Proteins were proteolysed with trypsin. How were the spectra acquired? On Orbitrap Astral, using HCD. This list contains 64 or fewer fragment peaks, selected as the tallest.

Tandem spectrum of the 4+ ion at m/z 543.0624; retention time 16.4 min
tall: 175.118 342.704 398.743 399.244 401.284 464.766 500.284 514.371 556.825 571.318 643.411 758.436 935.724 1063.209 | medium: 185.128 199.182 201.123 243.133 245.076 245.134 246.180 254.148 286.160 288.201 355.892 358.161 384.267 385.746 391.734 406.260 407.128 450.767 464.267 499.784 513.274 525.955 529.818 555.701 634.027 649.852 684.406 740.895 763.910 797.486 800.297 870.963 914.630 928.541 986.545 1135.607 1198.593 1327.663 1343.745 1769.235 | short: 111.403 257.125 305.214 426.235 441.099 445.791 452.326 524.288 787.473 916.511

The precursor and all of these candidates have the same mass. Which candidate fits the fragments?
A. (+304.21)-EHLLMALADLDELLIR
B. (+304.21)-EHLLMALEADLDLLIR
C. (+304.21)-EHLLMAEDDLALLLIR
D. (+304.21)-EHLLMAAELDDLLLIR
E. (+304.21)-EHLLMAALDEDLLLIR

The answer is A, (+304.21)-EHLLMALADLDELLIR. b and y ion matches: 19 for A, 14 for B, 13 for C, 13 for D and 15 for E.

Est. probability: 0.99
Ion assignments: {"175.118": "y1", "288.201": "y2", "401.284": "y3", "514.371": "y4", "643.411": "y5", "758.436": "y6", "986.545": "y8", "571.318": "b2", "286.160": "b2^2", "684.406": "b3", "342.704": "b3^2", "797.486": "b4", "399.244": "b4^2", "928.541": "b5", "464.766": "b5^2", "500.284": "b6^2", "556.825": "b7^2", "649.852": "b9^2", "763.910": "b11^2", "384.267": "y3-NH3", "406.260": "a1", "185.128": "int. AL", "243.133": "int. EL", "245.076": "int. DE", "358.161": "int. LDE", "305.214": "tag ion"}